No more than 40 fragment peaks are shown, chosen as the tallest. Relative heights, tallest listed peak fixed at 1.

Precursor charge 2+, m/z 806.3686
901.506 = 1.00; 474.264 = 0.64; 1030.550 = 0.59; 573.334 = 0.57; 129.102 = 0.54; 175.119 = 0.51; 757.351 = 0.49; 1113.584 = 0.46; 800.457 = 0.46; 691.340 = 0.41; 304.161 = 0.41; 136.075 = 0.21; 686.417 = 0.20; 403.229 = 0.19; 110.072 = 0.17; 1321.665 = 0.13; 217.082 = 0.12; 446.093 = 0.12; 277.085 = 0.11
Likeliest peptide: MSSEM[Oxidation]ETNIVAVER - 70%; else M[Oxidation]SSEMETNIVAVER - 25%
The site of the modification is ambiguous.
Measured neutral mass: 1610.723 Da
Annotated peaks under the best match:
175.12  y1
304.16  y2
403.23  y3
474.26  y4
573.33  y5
686.42  y6
800.46  y7
901.51  y8
1030.55  y9
1113.58  y10-CH4SO
217.08  internal SE
277.09  internal EM[Oxidation]

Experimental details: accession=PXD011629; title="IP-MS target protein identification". Cleavage enzyme: trypsin. Acquired with HCD fragmentation.